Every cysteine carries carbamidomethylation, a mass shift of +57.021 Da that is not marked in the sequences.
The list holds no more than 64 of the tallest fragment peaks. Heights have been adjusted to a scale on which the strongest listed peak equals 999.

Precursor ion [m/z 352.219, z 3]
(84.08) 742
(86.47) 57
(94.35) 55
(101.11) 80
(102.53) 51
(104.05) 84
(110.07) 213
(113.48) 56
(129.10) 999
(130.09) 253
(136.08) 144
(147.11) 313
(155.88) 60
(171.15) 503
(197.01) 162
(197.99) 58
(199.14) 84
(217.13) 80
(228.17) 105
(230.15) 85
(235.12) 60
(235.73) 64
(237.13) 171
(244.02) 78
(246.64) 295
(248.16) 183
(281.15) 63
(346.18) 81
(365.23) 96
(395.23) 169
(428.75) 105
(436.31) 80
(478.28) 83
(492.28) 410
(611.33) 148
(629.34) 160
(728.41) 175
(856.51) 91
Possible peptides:
1. VVKVHPFTK, probability 99%
Chemical formula: C51H83N13O11
Calculated mass: 1053.6335 Da
Bonds covered: 8 of 8
Peak annotations: 129.10 = y1-H2O, 84.08 = immonium K-NH3, 171.15 = a2, 492.28 = y4, 147.11 = y1, 246.64 = y4(2+), 130.09 = y1-NH3, 110.07 = immonium H, 248.16 = y2, 728.41 = y6, 237.13 = int. VH, 395.23 = y3, 629.34 = y5, 611.33 = y5-H2O, 228.17 = int. VK, 428.75 = y7(2+), 365.23 = int. KVH, 856.51 = y7, 230.15 = y2-H2O, 199.14 = b2, 478.28 = y8(2+), 346.18 = int. PFT, 101.11 = immonium K, 235.12 = int. HP

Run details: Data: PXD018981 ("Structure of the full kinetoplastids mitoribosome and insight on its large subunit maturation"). The study's record names Leishmania tarentolae and Trypanosoma cruzi cruzi. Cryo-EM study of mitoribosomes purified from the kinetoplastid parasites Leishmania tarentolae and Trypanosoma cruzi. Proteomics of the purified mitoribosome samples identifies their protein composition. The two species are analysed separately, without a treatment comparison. Digestion protease: trypsin. Recorded on Q Exactive.